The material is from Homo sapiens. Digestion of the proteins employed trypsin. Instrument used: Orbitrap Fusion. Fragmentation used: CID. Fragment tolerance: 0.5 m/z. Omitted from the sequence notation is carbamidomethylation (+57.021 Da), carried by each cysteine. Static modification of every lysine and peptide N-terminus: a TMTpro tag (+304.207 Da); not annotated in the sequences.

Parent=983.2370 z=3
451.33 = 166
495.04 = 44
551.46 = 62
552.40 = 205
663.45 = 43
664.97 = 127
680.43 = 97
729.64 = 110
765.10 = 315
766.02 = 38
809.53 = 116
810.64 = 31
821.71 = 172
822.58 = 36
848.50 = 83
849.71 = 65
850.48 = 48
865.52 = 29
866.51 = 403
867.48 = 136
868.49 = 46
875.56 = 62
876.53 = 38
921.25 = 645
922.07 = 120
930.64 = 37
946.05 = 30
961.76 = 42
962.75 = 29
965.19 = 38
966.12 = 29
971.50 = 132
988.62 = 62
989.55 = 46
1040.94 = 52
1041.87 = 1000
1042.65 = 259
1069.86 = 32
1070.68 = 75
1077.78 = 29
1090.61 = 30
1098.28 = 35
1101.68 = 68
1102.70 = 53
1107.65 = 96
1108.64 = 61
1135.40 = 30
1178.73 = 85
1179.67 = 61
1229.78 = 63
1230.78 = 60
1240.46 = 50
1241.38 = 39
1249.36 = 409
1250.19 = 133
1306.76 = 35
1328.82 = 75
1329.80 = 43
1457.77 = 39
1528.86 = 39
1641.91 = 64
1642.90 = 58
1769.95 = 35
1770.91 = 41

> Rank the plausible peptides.
* DIQTLILQVEALQAQLGEQTK (very high)

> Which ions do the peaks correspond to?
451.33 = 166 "y1"
495.04 = 44 "?"
551.46 = 62 "?"
552.40 = 205 "y2"
663.45 = 43 "y3-NH3"
664.97 = 127 "b9^2"
680.43 = 97 "y3"
729.64 = 110 "b10^2"
765.10 = 315 "b11^2"
766.02 = 38 "?"
809.53 = 116 "y4"
810.64 = 31 "?"
821.71 = 172 "b12^2"
822.58 = 36 "?"
848.50 = 83 "y5-H2O"
849.71 = 65 "?"
850.48 = 48 "?"
865.52 = 29 "?"
866.51 = 403 "y5"
867.48 = 136 "y5 M+1"
868.49 = 46 "?"
875.56 = 62 "b5"
876.53 = 38 "?"
921.25 = 645 "b14^2"
922.07 = 120 "?"
930.64 = 37 "?"
946.05 = 30 "?"
961.76 = 42 "?"
962.75 = 29 "?"
965.19 = 38 "?"
966.12 = 29 "?"
971.50 = 132 "b6-NH3 or y15-H2O^2"
988.62 = 62 "b6"
989.55 = 46 "b6 M+1"
1040.94 = 52 "?"
1041.87 = 1000 "b16^2"
1042.65 = 259 "?"
1069.86 = 32 "?"
1070.68 = 75 "?"
1077.78 = 29 "?"
1090.61 = 30 "y7-NH3"
1098.28 = 35 "?"
1101.68 = 68 "b7"
1102.70 = 53 "b7 M+1"
1107.65 = 96 "y7"
1108.64 = 61 "y7 M+1"
1135.40 = 30 "?"
1178.73 = 85 "y8"
1179.67 = 61 "y8 M+1"
1229.78 = 63 "b8"
1230.78 = 60 "b8 M+1"
1240.46 = 50 "?"
1241.38 = 39 "?"
1249.36 = 409 "b20^2"
1250.19 = 133 "?"
1306.76 = 35 "y9"
1328.82 = 75 "b9"
1329.80 = 43 "b9 M+1"
1457.77 = 39 "b10"
1528.86 = 39 "b11"
1641.91 = 64 "b12"
1642.90 = 58 "b12 M+1"
1769.95 = 35 "b13"
1770.91 = 41 "b13 M+1"